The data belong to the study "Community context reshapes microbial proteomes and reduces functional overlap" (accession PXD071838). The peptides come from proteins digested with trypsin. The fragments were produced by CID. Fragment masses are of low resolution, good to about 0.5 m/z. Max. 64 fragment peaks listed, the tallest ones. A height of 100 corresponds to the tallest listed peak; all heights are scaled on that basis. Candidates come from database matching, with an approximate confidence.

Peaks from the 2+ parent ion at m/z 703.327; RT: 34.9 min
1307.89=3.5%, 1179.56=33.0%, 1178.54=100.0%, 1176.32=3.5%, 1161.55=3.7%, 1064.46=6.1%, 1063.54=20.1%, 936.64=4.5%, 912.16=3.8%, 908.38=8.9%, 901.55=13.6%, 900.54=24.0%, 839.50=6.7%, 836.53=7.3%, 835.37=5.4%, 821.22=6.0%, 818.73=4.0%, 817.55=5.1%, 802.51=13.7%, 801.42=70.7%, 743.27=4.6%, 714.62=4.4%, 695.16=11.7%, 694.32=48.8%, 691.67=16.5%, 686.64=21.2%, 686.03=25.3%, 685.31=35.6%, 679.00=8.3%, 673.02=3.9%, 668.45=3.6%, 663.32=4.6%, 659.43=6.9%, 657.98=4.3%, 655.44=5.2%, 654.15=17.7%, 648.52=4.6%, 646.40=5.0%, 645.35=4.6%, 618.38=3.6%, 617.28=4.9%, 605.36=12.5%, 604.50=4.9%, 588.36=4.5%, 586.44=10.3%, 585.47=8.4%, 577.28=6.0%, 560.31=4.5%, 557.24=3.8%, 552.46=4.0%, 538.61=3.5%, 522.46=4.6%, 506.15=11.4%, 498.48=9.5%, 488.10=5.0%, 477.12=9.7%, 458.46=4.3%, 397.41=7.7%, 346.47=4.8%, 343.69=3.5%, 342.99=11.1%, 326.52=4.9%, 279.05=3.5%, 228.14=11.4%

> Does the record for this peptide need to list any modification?
The answer is no.

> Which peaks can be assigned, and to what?
397.41 is y3 +YSK, 498.48 is y4 +T, 585.47 is y5 +S, 801.42 is y7 +SE, 900.54 is y8 +V, 1063.54 is y9 +Y, 1178.54 is y10 +D, 654.15 is y11++ +Q, 228.14 is b2 +VQ, 342.99 is b3 +D, 506.15 is b4 +Y, 605.36 is b5 +V, 821.22 is b7 +SE, 908.38 is b8 +S, 1161.55 is y10-NH3, 588.36 is b5-NH3, 577.28 is a5, 694.32 is prec-H2O++, 802.51 is y7 13C, 901.55 is y8 13C, 1064.46 is y9 13C, 1179.56 is y10 13C

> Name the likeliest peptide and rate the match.
1. VQDYVSESTYSK (99%)